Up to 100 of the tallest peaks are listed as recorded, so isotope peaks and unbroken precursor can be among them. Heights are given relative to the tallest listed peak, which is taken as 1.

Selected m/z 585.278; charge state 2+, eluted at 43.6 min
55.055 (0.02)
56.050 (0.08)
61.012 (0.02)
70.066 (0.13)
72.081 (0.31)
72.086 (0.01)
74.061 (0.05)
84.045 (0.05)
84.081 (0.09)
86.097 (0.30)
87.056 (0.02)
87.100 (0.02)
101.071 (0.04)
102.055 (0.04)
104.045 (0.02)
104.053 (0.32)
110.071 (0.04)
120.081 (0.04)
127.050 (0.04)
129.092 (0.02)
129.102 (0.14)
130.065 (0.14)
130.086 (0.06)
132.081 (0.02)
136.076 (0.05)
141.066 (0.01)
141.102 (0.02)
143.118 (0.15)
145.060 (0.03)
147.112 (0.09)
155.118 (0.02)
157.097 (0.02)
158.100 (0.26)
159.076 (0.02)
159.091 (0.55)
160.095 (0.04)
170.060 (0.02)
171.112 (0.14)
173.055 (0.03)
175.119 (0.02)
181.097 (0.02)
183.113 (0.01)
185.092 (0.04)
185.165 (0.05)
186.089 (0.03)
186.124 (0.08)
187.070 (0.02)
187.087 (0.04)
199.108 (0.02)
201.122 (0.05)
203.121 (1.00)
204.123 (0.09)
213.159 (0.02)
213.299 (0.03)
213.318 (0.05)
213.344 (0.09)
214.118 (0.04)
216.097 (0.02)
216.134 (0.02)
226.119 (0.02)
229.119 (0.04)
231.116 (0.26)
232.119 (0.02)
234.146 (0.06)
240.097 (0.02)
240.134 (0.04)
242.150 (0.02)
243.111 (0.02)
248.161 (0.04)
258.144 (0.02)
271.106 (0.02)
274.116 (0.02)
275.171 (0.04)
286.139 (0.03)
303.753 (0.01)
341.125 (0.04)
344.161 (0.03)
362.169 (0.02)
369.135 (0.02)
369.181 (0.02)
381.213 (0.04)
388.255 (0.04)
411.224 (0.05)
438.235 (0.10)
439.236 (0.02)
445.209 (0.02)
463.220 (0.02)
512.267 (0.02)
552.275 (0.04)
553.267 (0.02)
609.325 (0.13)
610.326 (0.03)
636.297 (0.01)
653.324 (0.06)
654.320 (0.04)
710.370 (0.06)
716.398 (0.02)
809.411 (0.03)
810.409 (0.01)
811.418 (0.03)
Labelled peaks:
y1 147.112
y2 248.161
y3 411.224
y4 512.267
y5 609.325
y6 710.370
y7 811.418
b2 173.055
y1-18 129.102
y1-17 130.086
b3-18 341.125
a2 145.060
immonium P 70.066
immonium T 74.061
immonium K-17 84.081
immonium Y 136.076
immonium W 159.091
immonium W M+1 160.095
y5 M+1 610.326
Peptide call: GDWTTPTYTK
Confidence: 98%
PTMs: none
Calculated mass: 1168.5401 Da
Matched intensity: 24%
Bond coverage: 8 of 9
Cleavage: one end was not made by the enzyme
Order not shown by the fragments: G1-D2

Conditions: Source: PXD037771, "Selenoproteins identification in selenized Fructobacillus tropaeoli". This one is from Fructobacillus tropaeoli. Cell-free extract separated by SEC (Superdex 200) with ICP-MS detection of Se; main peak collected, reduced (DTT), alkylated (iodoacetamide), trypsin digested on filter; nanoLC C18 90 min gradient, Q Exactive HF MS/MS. Sample details: strain: CRL 2034; material: cell-free extract; medium: MRSf; time: 24 h growth; extract: size-exclusion chromatography selenium peak fraction, trypsin digest. Enzyme: trypsin. Fragmentation: HCD; instrument: Q Exactive HF.